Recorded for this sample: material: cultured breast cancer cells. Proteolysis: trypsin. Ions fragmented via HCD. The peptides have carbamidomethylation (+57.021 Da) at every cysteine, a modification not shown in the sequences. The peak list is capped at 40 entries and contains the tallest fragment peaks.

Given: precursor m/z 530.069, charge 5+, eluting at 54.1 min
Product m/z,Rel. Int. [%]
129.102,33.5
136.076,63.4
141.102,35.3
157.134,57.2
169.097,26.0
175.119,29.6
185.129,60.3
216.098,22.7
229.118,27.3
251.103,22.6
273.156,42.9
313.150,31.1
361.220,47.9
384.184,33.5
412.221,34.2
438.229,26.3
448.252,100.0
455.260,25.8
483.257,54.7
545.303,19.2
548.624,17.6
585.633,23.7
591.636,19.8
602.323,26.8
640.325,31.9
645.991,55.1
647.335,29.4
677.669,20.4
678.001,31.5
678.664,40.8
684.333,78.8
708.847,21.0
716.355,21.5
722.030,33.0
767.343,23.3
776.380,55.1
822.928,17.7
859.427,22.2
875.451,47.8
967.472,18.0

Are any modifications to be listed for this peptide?
No, there is none to report.

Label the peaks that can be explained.
175.119: y1 +R; 361.220: y3 +SV; 448.252: y4 +S; 545.303: y5 +P; 273.156: y5²⁺; 602.323: y6 +G; 859.427: y9 +GAE; 708.847: y13²⁺; 548.624: y15³⁺ +VK; 591.636: y16³⁺ +E; 645.991: y17³⁺ +Y; 684.333: y18³⁺ +D; 722.030: y19³⁺ +L; 169.097: b2 +AP; 313.150: b4 +SG; 384.184: b5 +A; 483.257: b6 +V; 141.102: a2; 455.260: a6; 216.098: int SGA; 229.118: int LD; 412.221: int PSGAV; 136.076: Imm-Y

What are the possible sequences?
#1 APSGAVLDYEVKYHEKGAEGPSSVR (0.99)

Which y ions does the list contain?
y1, y3, y4, y5, y6, y9, y13, y15, y16, y17, y18 and y19.

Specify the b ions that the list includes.
b2, b4, b5 and b6.